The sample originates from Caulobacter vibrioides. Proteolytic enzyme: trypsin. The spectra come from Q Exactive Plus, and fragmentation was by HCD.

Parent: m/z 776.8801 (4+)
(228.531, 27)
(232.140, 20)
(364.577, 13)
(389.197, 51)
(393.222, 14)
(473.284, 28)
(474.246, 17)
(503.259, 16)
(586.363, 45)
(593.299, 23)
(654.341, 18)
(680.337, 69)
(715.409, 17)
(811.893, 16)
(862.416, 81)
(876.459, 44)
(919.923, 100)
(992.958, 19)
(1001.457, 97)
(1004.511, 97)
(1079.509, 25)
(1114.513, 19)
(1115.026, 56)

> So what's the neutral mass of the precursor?
That works out to 3103.491 Da: (m/z − 1.00728) × 4.

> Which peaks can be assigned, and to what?
232.140,y2 +GR
473.284,y4 +LQ
586.363,y5 +I
715.409,y6 +E
654.341,y11^2
811.893,y14^2 +AED
862.416,y15^2 +T
919.923,y16^2 +D
1001.457,y17^2 +Y
1079.509,y19^2 +GV
1115.026,y20^2 +A
393.222,b4
593.299,b6 +AE
680.337,b7 +S
389.197,b8^2 +P
876.459,b9 +V
474.246,b10^2 +A
1004.511,b11 +G
992.958,y17-17^2

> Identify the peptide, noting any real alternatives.
#1 AALHAESPVAGVYDTAEDRDSAYEILQGR	99%

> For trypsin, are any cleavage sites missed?
1: after R19.

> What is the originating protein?
HerA helicase-related ATPase (CCNA_00088, A0A0H3C2P9), residues 399 to 427.

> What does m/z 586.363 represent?
At m/z 586.363: y5, corresponding to the last 5 residues (ILQGR), charge 1+.